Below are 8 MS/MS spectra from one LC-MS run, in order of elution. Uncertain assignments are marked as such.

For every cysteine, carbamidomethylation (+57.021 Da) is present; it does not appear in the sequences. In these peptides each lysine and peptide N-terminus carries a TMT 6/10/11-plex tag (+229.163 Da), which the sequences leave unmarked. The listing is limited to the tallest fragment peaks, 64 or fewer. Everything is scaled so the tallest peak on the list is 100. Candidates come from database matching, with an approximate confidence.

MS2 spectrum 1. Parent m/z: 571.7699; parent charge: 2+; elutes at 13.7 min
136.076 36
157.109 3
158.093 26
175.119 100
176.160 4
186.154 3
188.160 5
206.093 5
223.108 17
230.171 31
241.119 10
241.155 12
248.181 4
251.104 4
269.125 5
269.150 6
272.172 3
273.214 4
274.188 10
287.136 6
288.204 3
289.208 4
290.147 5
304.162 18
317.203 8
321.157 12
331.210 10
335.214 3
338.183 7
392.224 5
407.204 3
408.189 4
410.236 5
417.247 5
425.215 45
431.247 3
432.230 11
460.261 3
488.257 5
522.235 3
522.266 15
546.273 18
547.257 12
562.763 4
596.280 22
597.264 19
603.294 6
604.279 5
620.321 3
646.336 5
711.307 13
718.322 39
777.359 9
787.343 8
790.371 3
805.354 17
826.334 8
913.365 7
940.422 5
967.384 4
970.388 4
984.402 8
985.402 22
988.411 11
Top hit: SN(+0.98)DGNSYR (about even); alternatively SNDGN(+0.98)SYR (about even)
Neutral mass: 1141.525 Da
Labelled peaks (best match): 175.119 (y1), 338.183 (y2), 425.215 (y3), 596.280 (y5), 711.307 (y6), 826.334 (y7), 317.203 (b1), 432.230 (b2), 547.257 (b3), 604.279 (b4), 718.322 (b5), 805.354 (b6), 157.109 (y1-H2O), 158.093 (y1-NH3), 321.157 (y2-NH3), 407.204 (y3-H2O), 408.189 (y3-NH3), 522.235 (y4-NH3), 787.343 (b6-H2O), 289.208 (a1), 777.359 (a6), 562.763 (p-H2O²⁺), 223.108 (int SY-CO), 251.104 (int SY), 136.076 (imm(Y)), 230.171 (whole tag)

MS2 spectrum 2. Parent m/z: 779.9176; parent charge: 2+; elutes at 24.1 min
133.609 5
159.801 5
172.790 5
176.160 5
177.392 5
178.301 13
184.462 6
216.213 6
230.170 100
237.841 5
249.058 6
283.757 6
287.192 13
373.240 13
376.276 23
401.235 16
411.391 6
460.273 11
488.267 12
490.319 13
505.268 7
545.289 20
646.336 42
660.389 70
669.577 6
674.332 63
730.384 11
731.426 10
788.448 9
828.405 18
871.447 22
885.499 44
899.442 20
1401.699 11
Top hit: GNSGEPGAP(+15.99)GNK (more likely than not)
Neutral mass: 1557.821 Da
Labelled peaks: 376.276 (y1), 490.319 (y2), 660.389 (y4), 731.426 (y5), 788.448 (y6), 885.499 (y7), 287.192 (b1), 401.235 (b2), 488.267 (b3), 545.289 (b4), 674.332 (b5), 828.405 (b7), 899.442 (b8), 373.240 (a2), 460.273 (a3), 646.336 (a5), 871.447 (a8), 230.170 (whole tag)

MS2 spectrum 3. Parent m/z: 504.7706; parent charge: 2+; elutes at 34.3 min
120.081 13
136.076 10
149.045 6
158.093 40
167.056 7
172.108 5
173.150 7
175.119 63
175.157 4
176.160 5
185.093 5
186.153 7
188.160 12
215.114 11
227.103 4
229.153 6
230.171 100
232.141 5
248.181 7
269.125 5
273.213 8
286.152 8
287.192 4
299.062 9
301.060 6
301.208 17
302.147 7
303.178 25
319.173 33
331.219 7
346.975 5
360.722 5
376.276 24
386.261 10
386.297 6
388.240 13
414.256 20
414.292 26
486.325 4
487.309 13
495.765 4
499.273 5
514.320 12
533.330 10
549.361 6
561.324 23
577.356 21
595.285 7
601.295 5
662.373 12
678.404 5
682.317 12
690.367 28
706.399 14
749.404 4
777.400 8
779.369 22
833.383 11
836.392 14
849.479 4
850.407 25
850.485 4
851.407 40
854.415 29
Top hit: PSFESGR (almost certain)
Calculated monoisotopic mass: 1007.5239 Da
Error: +2.7 ppm
Backbone bonds with an ion: 6 of 6
Neutral mass: 1007.527 Da
Labelled peaks: 175.119 (y1), 232.141 (y2), 319.173 (y3), 595.285 (y5), 682.317 (y6), 414.256 (b2), 561.324 (b3), 690.367 (b4), 777.400 (b5), 158.093 (y1-NH3), 215.114 (y2-NH3), 302.147 (y3-NH3), 386.261 (a2), 533.330 (a3), 662.373 (a4), 749.404 (a5), 495.765 (p-H2O²⁺), 120.081 (imm(F)), 230.171 (whole tag)

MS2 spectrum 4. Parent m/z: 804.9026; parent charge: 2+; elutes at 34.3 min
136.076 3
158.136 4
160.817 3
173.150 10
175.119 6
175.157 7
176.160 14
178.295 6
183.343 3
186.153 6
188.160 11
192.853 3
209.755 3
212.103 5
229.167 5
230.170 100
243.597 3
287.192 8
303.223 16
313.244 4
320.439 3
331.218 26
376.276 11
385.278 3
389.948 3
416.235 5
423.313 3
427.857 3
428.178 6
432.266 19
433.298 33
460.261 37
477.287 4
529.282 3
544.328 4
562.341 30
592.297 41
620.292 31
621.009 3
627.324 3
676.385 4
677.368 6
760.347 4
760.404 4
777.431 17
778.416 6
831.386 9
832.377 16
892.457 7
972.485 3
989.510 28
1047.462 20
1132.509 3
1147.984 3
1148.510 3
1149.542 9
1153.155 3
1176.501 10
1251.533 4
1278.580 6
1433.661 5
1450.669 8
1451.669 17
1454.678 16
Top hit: TECPNTN(+0.98)EGK (more likely than not); alternatively TECPN(+0.98)TNEGK (less likely)
Neutral mass: 1607.791 Da
Labelled peaks (best match): 376.276 (y1), 433.298 (y2), 562.341 (y3), 677.368 (y4), 778.416 (y5), 892.457 (y6), 989.510 (y7), 1149.542 (y8), 1278.580 (y9), 331.218 (b1), 460.261 (b2), 620.292 (b3), 831.386 (b5), 1047.462 (b7), 1176.501 (b8), 544.328 (y3-H2O), 760.404 (y5-H2O), 972.485 (y7-NH3), 1132.509 (y8-NH3), 303.223 (a1), 432.266 (a2), 592.297 (a3), 1148.510 (a8), 212.103 (int PN), 428.178 (int PNTN(+0.98)), 230.170 (whole tag)

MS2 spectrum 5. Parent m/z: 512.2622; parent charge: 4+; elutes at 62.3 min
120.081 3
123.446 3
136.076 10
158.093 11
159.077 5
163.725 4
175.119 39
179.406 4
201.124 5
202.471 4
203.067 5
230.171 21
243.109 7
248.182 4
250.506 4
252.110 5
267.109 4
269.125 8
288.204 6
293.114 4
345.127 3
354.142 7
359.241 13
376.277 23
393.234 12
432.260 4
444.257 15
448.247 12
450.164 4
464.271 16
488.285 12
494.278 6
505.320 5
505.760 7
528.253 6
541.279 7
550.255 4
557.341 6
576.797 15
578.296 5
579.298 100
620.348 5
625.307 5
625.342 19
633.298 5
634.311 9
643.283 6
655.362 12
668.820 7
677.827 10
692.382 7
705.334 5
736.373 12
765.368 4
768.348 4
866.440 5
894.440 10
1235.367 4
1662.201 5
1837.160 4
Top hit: YADLSDAAN(+0.98)RNHEALR (more likely than not); alternatively YADLSDAANRN(+0.98)HEALR (less likely)
Neutral mass: 2045.020 Da
Labelled peaks (best match): 175.119 (y1), 288.204 (y2), 359.241 (y3), 488.285 (y4), 625.342 (y5), 448.247 (y7²⁺), 505.760 (y8²⁺), 541.279 (y9²⁺), 576.797 (y10²⁺), 634.311 (y11²⁺), 677.827 (y12²⁺), 528.253 (y14³⁺), 393.234 (b1), 464.271 (b2), 579.298 (b3), 692.382 (b4), 894.440 (b6), 158.093 (y1-NH3), 625.307 (y11-H2O²⁺), 668.820 (y12-H2O²⁺), 866.440 (a6), 201.124 (int LS), 203.067 (int SD), 252.110 (int NH), 267.109 (int HE), 136.076 (imm(Y)), 230.171 (whole tag)

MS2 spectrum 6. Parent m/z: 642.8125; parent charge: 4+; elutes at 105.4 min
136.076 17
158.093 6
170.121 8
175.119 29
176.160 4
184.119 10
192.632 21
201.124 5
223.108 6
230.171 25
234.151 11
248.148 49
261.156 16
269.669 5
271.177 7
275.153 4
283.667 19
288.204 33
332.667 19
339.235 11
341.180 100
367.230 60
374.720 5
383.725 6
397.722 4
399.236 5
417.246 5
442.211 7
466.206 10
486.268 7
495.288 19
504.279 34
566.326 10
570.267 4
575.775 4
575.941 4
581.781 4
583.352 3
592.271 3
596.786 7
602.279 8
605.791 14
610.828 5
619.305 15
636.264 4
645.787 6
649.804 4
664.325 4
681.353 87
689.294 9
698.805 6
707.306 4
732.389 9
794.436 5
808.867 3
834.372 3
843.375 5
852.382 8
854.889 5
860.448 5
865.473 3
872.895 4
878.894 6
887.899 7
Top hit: HQADIASYQDAIQQLDSELR, carrying a calcium ion in place of two protons (+37.947 Da) at an undetermined site (highly likely)
Neutral mass: 2567.221 Da
Labelled peaks: 175.119 (y1), 288.204 (y2), 417.246 (y3), 504.279 (y4), 619.305 (y5), 732.389 (y6), 860.448 (y7), 808.867 (y13²⁺), 852.382 (y14²⁺), 887.899 (y15²⁺), 367.230 (b1), 184.119 (b1²⁺), 495.288 (b2), 248.148 (b2²⁺), 566.326 (b3), 283.667 (b3²⁺), 681.353 (b4), 341.180 (b4²⁺), 794.436 (b5), 397.722 (b5²⁺), 865.473 (b6), 698.805 (b10²⁺), 854.889 (b13²⁺), 158.093 (y1-NH3), 271.177 (y2-NH3), 399.236 (y3-H2O), 486.268 (y4-H2O), 602.279 (y5-NH3), 843.375 (y14-H2O²⁺), 878.894 (y15-H2O²⁺), 275.153 (b3-NH3²⁺), 664.325 (b4-NH3), 332.667 (b4-NH3²⁺), 339.235 (a1), 136.076 (imm(Y)), 230.171 (whole tag)

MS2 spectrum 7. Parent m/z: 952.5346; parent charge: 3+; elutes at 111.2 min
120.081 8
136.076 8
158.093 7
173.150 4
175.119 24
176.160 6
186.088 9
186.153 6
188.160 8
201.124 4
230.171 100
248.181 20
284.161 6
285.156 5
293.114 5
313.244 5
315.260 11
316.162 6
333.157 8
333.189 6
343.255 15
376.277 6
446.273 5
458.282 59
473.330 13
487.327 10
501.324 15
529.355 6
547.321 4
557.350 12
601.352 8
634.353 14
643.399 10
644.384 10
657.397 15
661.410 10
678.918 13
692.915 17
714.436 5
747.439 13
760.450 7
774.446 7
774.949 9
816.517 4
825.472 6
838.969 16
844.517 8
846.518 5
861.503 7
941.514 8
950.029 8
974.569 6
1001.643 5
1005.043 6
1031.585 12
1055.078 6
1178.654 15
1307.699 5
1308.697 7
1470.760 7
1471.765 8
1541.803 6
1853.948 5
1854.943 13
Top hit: LDVSKPTNAYEFGQVLSTISAR with an M+1 precursor (almost certain)
Calculated monoisotopic mass: 2853.5642 Da
Backbone bonds with an ion: 18 of 21
Neutral mass: 2854.582 Da (M+1 peak)
Labelled peaks: 175.119 (y1), 333.189 (y3), 446.273 (y4), 547.321 (y5), 634.353 (y6), 747.439 (y7), 974.569 (y9), 1031.585 (y10), 1178.654 (y11), 1307.699 (y12), 1470.760 (y13), 1541.803 (y14), 1853.948 (y17), 343.255 (b1), 458.282 (b2), 557.350 (b3), 644.384 (b4), 1001.643 (b5), 501.324 (b5²⁺), 657.397 (b8²⁺), 692.915 (b9²⁺), 774.446 (b10²⁺), 838.969 (b11²⁺), 1005.043 (b14²⁺), 158.093 (y1-NH3), 316.162 (y3-NH3), 315.260 (a1), 529.355 (a3), 186.088 (int NA), 201.124 (int LS), 285.156 (int GQV), 293.114 (int YE), 333.157 (int FGQ), 643.399 (int SKPT), 120.081 (imm(F)), 136.076 (imm(Y)), 230.171 (whole tag), 774.949 (b10²⁺ M+1), 1308.697 (y12 M+1), 1471.765 (y13 M+1), 1854.943 (y17 M+1)

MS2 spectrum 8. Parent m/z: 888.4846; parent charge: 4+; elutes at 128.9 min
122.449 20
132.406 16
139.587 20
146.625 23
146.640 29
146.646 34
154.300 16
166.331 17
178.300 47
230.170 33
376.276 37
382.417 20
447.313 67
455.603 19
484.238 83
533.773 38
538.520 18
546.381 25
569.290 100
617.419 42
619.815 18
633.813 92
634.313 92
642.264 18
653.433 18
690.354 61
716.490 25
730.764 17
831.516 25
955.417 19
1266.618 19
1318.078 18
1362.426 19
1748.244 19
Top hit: QVHDEEVAELLATLQASSQAAAEVDVAVAK (highly likely)
Calculated monoisotopic mass: 3549.8932 Da
Error: +4.5 ppm
Backbone bonds with an ion: 11 of 29
Neutral mass: 3549.909 Da
Labelled peaks: 376.276 (y1), 447.313 (y2), 546.381 (y3), 617.419 (y4), 716.490 (y5), 831.516 (y6), 484.238 (b6²⁺), 533.773 (b7²⁺), 569.290 (b8²⁺), 1266.618 (b9), 633.813 (b9²⁺), 690.354 (b10²⁺), 230.170 (whole tag), 634.313 (b9²⁺ M+1)

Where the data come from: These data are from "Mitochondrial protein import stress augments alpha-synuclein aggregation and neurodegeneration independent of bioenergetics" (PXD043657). Source species: Mus musculus. Sample details: material: spinal cord, Triton X-100 insoluble fraction; extract: 0.5% Triton X-100 insoluble fraction. Protein digestion was performed with trypsin. Data were collected on Orbitrap Fusion Lumos.